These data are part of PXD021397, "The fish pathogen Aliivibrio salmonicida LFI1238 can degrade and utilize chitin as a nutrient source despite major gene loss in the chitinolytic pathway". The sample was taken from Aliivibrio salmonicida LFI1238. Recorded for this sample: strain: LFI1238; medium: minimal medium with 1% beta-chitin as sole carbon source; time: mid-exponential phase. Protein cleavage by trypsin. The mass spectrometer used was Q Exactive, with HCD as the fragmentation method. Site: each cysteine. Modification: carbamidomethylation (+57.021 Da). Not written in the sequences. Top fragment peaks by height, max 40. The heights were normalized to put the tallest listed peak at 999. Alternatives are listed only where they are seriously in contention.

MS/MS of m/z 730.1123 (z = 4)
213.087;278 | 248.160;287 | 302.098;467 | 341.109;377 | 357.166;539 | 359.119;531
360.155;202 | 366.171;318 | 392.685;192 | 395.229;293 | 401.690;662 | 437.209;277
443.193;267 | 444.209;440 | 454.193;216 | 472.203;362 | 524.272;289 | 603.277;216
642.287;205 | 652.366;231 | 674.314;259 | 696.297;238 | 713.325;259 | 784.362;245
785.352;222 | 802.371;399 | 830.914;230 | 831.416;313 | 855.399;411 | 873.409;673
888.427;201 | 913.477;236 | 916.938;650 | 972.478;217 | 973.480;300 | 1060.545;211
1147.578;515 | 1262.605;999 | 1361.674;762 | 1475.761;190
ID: QAPDFTAAAVLGN(deam)GEIVDSFNFKEFTK
Posterior probability: 98%
Competing matches: n/a
Modifications: deamidation on N13
Theoretical neutral mass: 2916.4182 Da
Precursor mass error: +0.7 ppm
Bonds covered: 15 of 26
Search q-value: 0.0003
Protein match: Thioredoxin peroxidase (VSAL_I2441, B6EK71)
Residues: 7-33
Taxon: Aliivibrio salmonicida
Observed mass: 2916.420 Da
Peaks accounted for: internal-PD (213.09) | y(2) (248.16) | internal-N(deam)GE (302.10) | internal-GN(deam)GE (359.12) | internal-PDF (360.16) | y(3) (395.23) | y(4) (524.27) | internal-PDFTAA (603.28) | b(6)-H2O (642.29) | y(5) (652.37) | b(7)-H2O (713.33) | b(8)-H2O (784.36) | b(8)-NH3 (785.35) | b(8) (802.37) | y(14)++ (830.91) | y(14)++ M+1 (831.42) | b(9)-H2O (855.40) | b(9) (873.41) | y(15)++ (888.43) | y(7) (913.48) | y(16)++ (916.94) | b(10) (972.48) | y(17)++ (973.48) | y(8) (1060.55) | y(9) (1147.58) | y(10) (1262.61) | y(11) (1361.67)